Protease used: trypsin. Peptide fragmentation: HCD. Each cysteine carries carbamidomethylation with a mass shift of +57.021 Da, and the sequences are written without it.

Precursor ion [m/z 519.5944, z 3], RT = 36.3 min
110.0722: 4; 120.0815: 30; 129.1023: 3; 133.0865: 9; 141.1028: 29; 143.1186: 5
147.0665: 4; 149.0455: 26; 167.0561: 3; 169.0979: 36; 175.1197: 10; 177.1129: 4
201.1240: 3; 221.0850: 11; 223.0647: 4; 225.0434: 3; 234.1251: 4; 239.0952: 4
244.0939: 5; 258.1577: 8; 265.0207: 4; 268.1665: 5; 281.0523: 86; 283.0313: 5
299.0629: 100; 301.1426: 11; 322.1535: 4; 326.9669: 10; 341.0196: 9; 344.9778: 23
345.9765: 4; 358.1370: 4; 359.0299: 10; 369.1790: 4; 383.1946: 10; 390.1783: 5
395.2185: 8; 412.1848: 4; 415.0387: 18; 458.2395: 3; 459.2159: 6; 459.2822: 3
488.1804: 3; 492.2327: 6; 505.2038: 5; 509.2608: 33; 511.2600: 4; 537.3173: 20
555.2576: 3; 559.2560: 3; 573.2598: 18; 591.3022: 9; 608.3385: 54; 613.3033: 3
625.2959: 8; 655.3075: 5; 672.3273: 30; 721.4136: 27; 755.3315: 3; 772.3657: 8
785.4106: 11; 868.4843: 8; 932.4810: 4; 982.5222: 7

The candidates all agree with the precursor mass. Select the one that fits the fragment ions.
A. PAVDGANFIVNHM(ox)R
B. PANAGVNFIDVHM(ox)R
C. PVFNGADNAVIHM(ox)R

Option: A; peptide: PAVDGANFIVNHM(ox)R. The matched b and y ions number 12 for A, 4 for B and 4 for C.

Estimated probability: 0.99
Assigned peaks:
110.0722,imm(H)
120.0815,imm(F)
141.1028,a2
169.0979,b2
175.1197,y1
244.0939,int DGA
258.1577,y2-CH4SO
268.1665,b3
322.1535,y2
358.1370,int DGAN
383.1946,b4
390.1783,int GANF
395.2185,y3-CH4SO
459.2159,y3
509.2608,y4-CH4SO
573.2598,y4
625.2959,b7
655.3075,y5-NH3
672.3273,y5
721.4136,y6-CH4SO
755.3315,b8-NH3
772.3657,b8
785.4106,y6
868.4843,y7-CH4SO
932.4810,y7
982.5222,y8-CH4SO